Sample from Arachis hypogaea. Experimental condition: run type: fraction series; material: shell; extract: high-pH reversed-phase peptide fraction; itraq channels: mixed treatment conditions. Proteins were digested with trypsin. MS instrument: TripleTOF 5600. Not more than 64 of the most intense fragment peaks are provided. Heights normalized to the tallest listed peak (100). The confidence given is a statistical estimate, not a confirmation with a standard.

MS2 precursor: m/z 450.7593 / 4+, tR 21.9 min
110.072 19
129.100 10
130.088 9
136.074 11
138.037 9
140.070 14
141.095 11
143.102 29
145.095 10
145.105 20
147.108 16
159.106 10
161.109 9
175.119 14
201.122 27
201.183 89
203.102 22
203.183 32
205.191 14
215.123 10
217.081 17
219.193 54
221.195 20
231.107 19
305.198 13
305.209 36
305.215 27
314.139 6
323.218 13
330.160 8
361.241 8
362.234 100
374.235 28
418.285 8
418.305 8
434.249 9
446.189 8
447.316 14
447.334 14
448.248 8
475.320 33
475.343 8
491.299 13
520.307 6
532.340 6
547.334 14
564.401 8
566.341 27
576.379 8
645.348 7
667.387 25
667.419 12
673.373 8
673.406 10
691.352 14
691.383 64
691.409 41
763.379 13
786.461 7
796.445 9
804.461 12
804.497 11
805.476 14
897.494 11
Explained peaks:
| m/z | ion |
|---|---|
| 566.34 | y2+ |
| 667.39 | y3+ |
| 796.45 | y4+ |
| 897.49 | y5+ |
| 362.23 | b1+ |
| 475.32 | b2+ |
| 691.38 | b4+ |
| 804.46 | b5+ |
| 673.37 | b4-H2O+ |
| 786.46 | b5-H2O+ |
| 447.32 | a2+ |
| 305.21 | whole tag |
Best hit: (+304.21)-GLTDLVTETDK(+304.21)
How sure: 99%
Lower-ranked matches: none found
PTMs: an iTRAQ 8-plex tag on the N-terminus and an iTRAQ 8-plex tag on K11 | Monoisotopic mass: 1799.0138 Da | Error: -3.1 ppm | Measured neutral mass: 1799.008 Da | Order taken from the database: T3-D4, D10-K11